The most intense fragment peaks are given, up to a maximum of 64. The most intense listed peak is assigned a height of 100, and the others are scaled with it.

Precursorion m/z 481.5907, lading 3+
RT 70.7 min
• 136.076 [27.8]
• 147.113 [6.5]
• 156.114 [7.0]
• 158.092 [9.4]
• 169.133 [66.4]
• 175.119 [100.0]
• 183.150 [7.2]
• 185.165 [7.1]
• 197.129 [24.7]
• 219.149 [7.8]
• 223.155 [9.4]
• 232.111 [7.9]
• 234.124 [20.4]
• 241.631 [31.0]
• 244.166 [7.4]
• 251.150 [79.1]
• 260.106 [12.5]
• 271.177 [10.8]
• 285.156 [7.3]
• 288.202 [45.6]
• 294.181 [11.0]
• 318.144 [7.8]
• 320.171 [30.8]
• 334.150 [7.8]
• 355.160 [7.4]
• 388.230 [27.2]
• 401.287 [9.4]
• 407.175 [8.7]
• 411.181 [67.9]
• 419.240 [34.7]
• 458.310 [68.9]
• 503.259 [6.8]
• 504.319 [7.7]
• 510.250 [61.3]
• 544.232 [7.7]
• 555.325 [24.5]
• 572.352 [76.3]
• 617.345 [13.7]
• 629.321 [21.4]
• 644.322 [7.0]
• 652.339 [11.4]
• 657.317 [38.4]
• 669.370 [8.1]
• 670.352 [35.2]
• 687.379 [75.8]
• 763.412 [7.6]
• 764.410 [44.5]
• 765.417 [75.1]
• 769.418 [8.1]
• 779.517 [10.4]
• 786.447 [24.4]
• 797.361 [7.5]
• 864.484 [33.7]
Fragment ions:
* 175.119 = y1
* 251.150 = b2
* 572.352 = y5
* 687.379 = y6
* 458.310 = y4
* 411.181 = b3
* 510.250 = b4
* 288.202 = y2
* 657.317 = b5
* 670.352 = y6-NH3
* 555.325 = y5-NH3
* 786.447 = y7
* 629.321 = a5
* 260.106 = internal C[Carbamidomethyl]V
* 271.177 = y2-NH3
* 223.155 = a2
* 401.287 = y3
* 158.092 = y1-NH3
* 407.175 = internal C[Carbamidomethyl]VF
* 769.418 = y7-NH3
* 669.370 = y6-H2O
* 232.111 = internal C[Carbamidomethyl]V-CO
* 544.232 = internal HC[Carbamidomethyl]VF
* 285.156 = internal NGL
Top hit: LHC[Carbamidomethyl]VFVDNGLLR [very high]
PTMs: carbamidomethylation on C3 | Elemental formula: C64H103N19O17S | Theoretical neutral mass: 1441.7500 Da | Mass error: +0.2 ppm | Cleavages seen: 10 of 11 | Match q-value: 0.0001

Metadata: Sample origin: Cajanus cajan. The sample: material: leaf. Digestion enzyme: trypsin. The data come from Q Exactive HF.